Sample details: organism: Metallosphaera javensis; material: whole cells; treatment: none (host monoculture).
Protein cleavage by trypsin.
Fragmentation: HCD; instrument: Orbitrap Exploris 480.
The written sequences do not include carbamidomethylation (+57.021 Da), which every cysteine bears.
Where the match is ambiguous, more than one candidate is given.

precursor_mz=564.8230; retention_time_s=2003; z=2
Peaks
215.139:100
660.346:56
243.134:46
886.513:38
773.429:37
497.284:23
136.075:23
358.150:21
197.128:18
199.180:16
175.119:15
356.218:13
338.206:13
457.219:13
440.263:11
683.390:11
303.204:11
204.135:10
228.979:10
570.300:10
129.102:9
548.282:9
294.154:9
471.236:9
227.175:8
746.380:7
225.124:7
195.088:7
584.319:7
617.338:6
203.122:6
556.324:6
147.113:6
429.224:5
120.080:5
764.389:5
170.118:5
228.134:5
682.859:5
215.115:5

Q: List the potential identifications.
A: EILLYGHVGK, very strong, 99%

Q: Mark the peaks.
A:
215.139	a2
660.346	y6
243.134	b2
886.513	y8
773.429	y7
497.284	y5
136.075	imm Y
358.150	int(YGH)
199.180	int(IL-CO)
356.218	b3
338.206	b3-H2O
457.219	int(YGHV)
440.263	y4
303.204	y3
204.135	y2
129.102	y1-H2O
294.154	int(GHV)
471.236	int(LYGH)
227.175	int(IL)
225.124	b2-H2O
195.088	int(GH)
147.113	y1

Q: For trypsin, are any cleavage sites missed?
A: It has none.

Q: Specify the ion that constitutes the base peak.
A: Assignment for m/z 215.139: a2, i.e. the first 2 residues (EI), charge 1+, minus CO.

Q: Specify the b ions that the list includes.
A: b2 and b3.

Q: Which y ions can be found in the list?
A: y1, y2, y3, y4, y5, y6, y7 and y8.